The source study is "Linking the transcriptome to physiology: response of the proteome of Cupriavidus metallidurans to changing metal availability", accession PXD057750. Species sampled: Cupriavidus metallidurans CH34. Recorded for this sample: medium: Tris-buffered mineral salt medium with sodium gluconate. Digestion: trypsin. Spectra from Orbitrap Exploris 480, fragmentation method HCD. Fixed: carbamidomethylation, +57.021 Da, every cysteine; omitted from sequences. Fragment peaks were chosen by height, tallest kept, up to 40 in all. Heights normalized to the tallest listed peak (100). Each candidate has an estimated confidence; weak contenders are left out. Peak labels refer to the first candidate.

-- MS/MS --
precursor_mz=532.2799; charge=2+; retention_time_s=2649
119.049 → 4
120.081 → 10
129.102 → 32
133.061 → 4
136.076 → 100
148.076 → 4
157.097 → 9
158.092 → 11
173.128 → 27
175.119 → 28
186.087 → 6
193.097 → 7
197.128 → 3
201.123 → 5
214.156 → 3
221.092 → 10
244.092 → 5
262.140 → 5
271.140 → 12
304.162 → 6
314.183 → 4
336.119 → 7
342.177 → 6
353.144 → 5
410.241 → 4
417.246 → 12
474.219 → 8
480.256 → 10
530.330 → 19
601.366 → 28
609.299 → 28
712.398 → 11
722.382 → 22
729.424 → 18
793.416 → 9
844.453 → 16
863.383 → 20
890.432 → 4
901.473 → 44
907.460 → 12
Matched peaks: y1 (175.119), y4 (480.256), y5 (609.299), y6 (722.382), y7 (793.416), y8 (907.460), b2 (157.097), b3 (271.140), b4 (342.177), y1-NH3 (158.092), y8-NH3 (890.432), a2 (129.102), a4 (314.183), int(NA) (186.087), imm. Y (136.076)
Ranked matches:
  GVNAIEYAAR	0.99
Formula: C46H74N14O15 | Precursor mass error: -0.5 ppm | Backbone bonds with an ion: 6 of 9 | Protein's organism: Cupriavidus metallidurans | Measured neutral mass: 1062.545 Da | Order taken from the database: G1-V2, Y7-A9
Likely co-fragmented peptide: YGDQALLER (2+, m/z 532.77): b2 (221.092), y2 (304.162), b3 (336.119), y3 (417.246), y4 (530.330), y5 (601.366), y6 (729.424), y7 (844.453), y8 (901.473)